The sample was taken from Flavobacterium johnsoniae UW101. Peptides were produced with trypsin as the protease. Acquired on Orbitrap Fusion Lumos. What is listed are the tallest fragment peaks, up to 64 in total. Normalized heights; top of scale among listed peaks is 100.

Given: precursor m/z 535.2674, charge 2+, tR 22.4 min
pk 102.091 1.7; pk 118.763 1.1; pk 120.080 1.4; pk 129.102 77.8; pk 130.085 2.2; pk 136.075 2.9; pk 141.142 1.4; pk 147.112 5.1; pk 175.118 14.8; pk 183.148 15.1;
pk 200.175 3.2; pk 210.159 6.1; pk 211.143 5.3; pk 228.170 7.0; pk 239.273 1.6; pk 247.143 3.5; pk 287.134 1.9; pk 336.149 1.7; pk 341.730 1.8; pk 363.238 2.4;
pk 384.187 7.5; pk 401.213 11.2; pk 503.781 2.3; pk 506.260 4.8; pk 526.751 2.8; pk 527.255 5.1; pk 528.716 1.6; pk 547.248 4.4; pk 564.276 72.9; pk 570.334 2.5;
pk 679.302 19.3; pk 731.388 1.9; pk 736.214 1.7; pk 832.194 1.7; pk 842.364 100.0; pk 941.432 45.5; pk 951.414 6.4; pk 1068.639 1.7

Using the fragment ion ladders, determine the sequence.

Taking the precursor at m/z 535.2674 with its charge of 2+, we get a neutral mass of 1068.520 Da.

The y ladder begins at 19.018 (water plus a proton) and is read from the C-terminus:
y1 175.118: +156.100 = R
y3 401.213: +226.095 = a gap consistent with E + P
y4 564.276: +163.063 = Y
y5 679.302: +115.026 = D
y6 842.364: +163.062 = Y
y7 941.432: +99.068 = V
Last y ion to MH+: 128.10 = K

b ions: N-terminus first, starting mass one proton (1.007):
b2 228.170: +227.163 = a gap consistent with K + V
b4 506.260: +278.090 = a gap consistent with D + Y, or F + M, or M + M(+15.99)

Combined: KVYDY<gap 226.095>R. These steps give only the mass of each gap.

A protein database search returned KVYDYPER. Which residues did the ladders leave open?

PE accounts for the 226.095 gap (calc. 226.095).
Total: 1068.524 Da calculated, 1068.520 Da from the precursor.

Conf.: very high
Annotation: 842.364 (y6+), 564.276 (y4+), 941.432 (y7+), 679.302 (y5+), 175.118 (y1+), 401.213 (y3+), 384.187 (y3-NH3+), 228.170 (b2+), 210.159 (b2-H2O+), 211.143 (b2-NH3+), 506.260 (b4+), 547.248 (y4-NH3+), 200.175 (a2+), 136.075 (Y immonium), 526.751 (precursor-NH3++), 363.238 (a3+), 287.134 (y2-NH3+)